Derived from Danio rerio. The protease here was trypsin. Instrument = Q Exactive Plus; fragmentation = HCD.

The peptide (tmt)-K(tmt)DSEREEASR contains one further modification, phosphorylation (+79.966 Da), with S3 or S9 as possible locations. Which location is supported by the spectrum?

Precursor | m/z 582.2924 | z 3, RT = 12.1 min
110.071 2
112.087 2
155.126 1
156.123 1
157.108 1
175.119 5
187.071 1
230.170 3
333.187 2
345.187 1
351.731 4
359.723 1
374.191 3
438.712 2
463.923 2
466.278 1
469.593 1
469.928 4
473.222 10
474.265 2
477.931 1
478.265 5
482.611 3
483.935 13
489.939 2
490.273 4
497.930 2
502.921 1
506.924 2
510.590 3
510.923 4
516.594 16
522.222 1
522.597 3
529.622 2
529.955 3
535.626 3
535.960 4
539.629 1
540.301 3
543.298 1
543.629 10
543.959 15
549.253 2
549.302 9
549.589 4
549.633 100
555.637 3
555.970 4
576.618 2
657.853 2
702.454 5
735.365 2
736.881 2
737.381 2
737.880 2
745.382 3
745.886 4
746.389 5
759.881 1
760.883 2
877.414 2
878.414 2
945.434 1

So it is S3: (tmt)-K(tmt)DS(ph)EREEASR. Agreement with y3 at 333.187, y6++ at 374.191 and y7++ at 438.712 is found for S3 but not for S9.

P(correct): 99%
Peak assignments: precursor-H3PO4+++ at 549.633 | y8-H3PO4++ at 473.222 | y1 at 175.119 | b2 at 702.454 | b2++ at 351.731 | intact tag at 230.170 | y6++ at 374.191 | Imm-R-NH3 at 112.087 | precursor-NH3+++ at 576.618 | y3 at 333.187 | b7-H3PO4++ at 657.853 | y7++ at 438.712 | y1-H2O at 157.108 | y8-H3PO4 at 945.434